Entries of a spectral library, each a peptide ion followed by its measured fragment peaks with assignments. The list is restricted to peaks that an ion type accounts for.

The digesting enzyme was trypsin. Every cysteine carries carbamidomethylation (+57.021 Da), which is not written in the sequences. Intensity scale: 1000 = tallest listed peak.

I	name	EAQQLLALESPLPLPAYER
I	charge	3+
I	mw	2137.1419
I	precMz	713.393
     mass INTENSITY annotation
=============================
  102.051        81        a1
  211.145       207 internal PL
  257.127       159 internal QQ
  287.132       143    y2-NH3
  293.114        96 internal YE
  298.176        80 internal SPL
  311.135       319    b3-H2O
  328.159        80 internal AQQ
  329.144       127        b3
  439.202       223    b4-H2O
  450.188       112    y3-NH3
  457.214       127        b4
  461.207        96 internal PAYE
  467.221        96        y3
  538.265       127        y4
  552.279       191    b5-H2O
  570.290       127        b5
  618.303       191    y5-NH3
  635.316       673        y5
  666.347        64    b6-NH3
  683.379       112        b6
  731.375        55    y6-NH3
  736.415        55    b7-H2O
  754.425       159        b7
  828.436        64    y7-NH3
  845.459      1000        y7
  867.519        96        b8
 1055.600       338        y9
 1056.619        48   y9 iso1
 1142.632        80       y10
ID confidence: 0.99

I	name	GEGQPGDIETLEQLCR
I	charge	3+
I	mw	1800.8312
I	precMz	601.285
     mass INTENSITY annotation
=============================
   84.045       216 imm E-H2O
   86.095       750   imm L/I
  102.054       179     imm E
  159.077       286        a2
  175.118       536        y1
  186.084       250 internal GQ
  187.071       808        b2
  243.135       214 internal IE
  270.108      1000 internal PGD
  274.118       214 internal LC
  318.123       395    y2-NH3
  335.149       357        y2
  354.141       357    b4-H2O
  372.148       179        b4
  383.193       179 internal PGDI
  448.237       322        y3
  512.230       252 internal PGDIE
  559.267       179    y4-NH3
  576.298       611        y4
  595.271       181 prec-H2O+++
  641.251       143        b7
  687.321       107    y5-H2O
  705.326       540        y5
  818.420       357        y6
  919.467       431        y7
  984.419        71       b10
 1030.530        71    y8-H2O
 1048.469       107        y8
 1161.618        71        y9
 1430.705        71       y12
ID confidence: 0.99

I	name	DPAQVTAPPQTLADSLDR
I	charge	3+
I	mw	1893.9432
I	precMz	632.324
     mass INTENSITY annotation
=============================
   86.094       714   imm L/I
  158.088       165    y1-NH3
  175.114       901        y1
  185.087       405        a2
  195.109       165 internal PP
  200.099       165 internal AQ
  201.121       765 internal VT
  213.082       320        b2
  266.113       212    b3-H2O
  284.123       635        b3
  297.153       686 internal PAQ
  323.169       307 internal PPQ
  327.166       329 internal PQT
  394.182       165    b4-H2O
  396.223       212 internal PAQV
  412.179       472        b4
  490.263      1000        y4
  494.238       255    b5-NH3
  511.249       401        b5
  594.291       307    b6-H2O
  605.287       391        y5
  612.309       202        b6
  665.334       565    b7-H2O
  666.312       165    b7-NH3
  676.332       800        y6
  683.347       579        b7
  789.424       448        y7
  890.458       631        y8
 1097.600       212   y10-H2O
ID confidence: 0.99

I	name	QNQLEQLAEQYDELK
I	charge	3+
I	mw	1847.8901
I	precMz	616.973
     mass INTENSITY annotation
=============================
   84.042       521 imm E-H2O
   84.078       133 imm K-NH3
  147.108       100        y1
  201.082       100 internal AE
  225.093       379    b2-H2O
  226.077       266    b2-NH3
  243.107       417        b2
  245.071       402 internal DE
  260.196       151        y2
  353.160       251    b3-H2O
  354.140      1000    b3-NH3
  356.196       150 internal NQL
  371.165       527        b3
  371.225       201    y3-H2O
  389.232       117        y3
  390.127       117 internal YDE-H2O
  407.154       100 internal QYD
  408.142       216 internal YDE
  466.248       173    b4-H2O
  467.228       233    b4-NH3
  484.249       200        b4
  504.266       200        y4
  595.295       267    b5-H2O
  596.276       167    b5-NH3
  613.292       117        b5
  667.332       288        y5
  723.348       117    b6-H2O
  724.332       117    b6-NH3
  741.365       250        b6
  778.370       250    y6-NH3
  795.393       100        y6
  906.436       129    y7-H2O
  924.440       162        y7
  995.476       200        y8
ID confidence: 0.99